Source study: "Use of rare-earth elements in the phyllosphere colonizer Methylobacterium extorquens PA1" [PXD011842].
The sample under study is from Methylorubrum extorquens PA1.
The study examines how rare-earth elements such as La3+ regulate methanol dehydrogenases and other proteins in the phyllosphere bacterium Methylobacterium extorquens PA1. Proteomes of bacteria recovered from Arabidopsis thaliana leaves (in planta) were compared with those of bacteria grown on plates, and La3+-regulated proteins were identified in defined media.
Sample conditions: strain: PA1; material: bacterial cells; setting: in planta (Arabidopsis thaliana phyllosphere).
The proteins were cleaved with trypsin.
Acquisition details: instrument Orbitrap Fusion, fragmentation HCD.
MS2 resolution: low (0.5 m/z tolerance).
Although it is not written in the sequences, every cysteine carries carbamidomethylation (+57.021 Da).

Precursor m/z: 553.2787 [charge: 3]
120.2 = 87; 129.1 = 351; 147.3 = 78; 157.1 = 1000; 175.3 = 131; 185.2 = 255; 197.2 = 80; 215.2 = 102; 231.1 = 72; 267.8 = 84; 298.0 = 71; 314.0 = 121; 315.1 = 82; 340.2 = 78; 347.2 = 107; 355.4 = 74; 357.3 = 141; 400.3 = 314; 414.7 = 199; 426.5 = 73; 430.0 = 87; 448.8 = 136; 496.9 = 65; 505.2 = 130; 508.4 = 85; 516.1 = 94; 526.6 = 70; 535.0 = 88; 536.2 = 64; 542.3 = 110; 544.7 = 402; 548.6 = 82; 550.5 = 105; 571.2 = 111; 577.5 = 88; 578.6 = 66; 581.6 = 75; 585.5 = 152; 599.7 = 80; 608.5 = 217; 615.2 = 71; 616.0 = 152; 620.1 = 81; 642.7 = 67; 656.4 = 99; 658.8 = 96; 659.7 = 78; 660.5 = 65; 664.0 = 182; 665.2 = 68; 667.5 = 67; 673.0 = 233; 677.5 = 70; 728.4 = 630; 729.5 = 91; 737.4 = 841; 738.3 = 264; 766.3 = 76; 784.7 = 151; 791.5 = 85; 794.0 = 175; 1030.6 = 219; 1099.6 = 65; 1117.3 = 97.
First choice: AIEEGQMDKANNPLK (almost certain)
Molecular formula: C69H116N20O25S; Calculated mass: 1656.8141 Da; Error: +0.1 ppm; Intensity explained: 49%; Bonds covered: 10 of 14; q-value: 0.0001; Source protein: Glycine dehydrogenase (decarboxylating) (gcvP, A0A2N9AXB4); Taxon: Methylorubrum extorquens; Observed mass: 1656.814 Da
Peaks accounted for: 147.3 (y1+), 357.3 (y3+), 585.5 (y5+), 656.4 (y6+), 784.7 (y7+), 1030.6 (y9+), 516.1 (y9++), 608.5 (y11++), 673.0 (y12++), 737.4 (y13++), 794.0 (y14++), 185.2 (b2+), 129.1 (y1-H2O+), 664.0 (y12-H2O++), 728.4 (y13-H2O++), 157.1 (a2+)